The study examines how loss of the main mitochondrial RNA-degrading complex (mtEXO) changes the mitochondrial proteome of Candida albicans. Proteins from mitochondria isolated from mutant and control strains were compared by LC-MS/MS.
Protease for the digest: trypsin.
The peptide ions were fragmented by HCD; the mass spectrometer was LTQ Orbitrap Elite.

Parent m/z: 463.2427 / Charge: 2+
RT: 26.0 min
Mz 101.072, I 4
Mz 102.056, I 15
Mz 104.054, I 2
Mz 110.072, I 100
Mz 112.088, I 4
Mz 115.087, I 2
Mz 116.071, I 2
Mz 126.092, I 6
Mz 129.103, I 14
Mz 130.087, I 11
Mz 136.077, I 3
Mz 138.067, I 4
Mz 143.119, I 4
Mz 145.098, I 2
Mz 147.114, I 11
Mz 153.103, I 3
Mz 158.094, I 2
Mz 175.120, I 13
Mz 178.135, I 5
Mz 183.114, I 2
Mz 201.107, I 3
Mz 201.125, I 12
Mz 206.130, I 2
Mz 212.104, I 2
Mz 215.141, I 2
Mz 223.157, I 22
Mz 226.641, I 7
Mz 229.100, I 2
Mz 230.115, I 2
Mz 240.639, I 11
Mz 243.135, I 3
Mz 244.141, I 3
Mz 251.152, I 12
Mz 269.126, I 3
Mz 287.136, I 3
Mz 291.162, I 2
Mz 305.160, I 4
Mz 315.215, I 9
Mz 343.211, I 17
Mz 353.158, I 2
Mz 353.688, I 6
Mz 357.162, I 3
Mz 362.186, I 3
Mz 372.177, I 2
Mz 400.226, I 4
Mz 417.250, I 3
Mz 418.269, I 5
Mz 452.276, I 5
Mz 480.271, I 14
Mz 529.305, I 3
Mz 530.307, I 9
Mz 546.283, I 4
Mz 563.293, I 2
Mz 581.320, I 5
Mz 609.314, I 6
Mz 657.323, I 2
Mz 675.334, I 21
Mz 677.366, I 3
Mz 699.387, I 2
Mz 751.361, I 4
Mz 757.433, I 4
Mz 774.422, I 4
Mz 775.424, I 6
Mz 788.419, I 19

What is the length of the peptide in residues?
7 residues long.

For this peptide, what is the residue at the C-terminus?
The residue is arginine (R).

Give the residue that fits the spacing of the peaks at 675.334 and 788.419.
Gap: 113.085 | Match: leucine or isoleucine (L/I) | Residue mass: 113.084

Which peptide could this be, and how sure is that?
HLEELER
Conf.: 0.99

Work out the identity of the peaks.
- y_1, 175.120
- y_3, 417.250
- y_5, 675.334
- y_6, 788.419
- b_2, 251.152
- b_6, 751.361
- y_1-NH3, 158.094
- y_2-NH3, 287.136
- y_5-H2O, 657.323
- b_3-H2O, 362.186
- a_2, 223.157
- internal-LE-CO, 215.141
- internal-LE, 243.135
- internal-LEE, 372.177
- E immonium, 102.056
- H immonium, 110.072
- R-NH3 immonium, 112.088

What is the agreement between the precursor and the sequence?
The theoretical value, m/z 463.2405, yields a relative error of +4.7 ppm.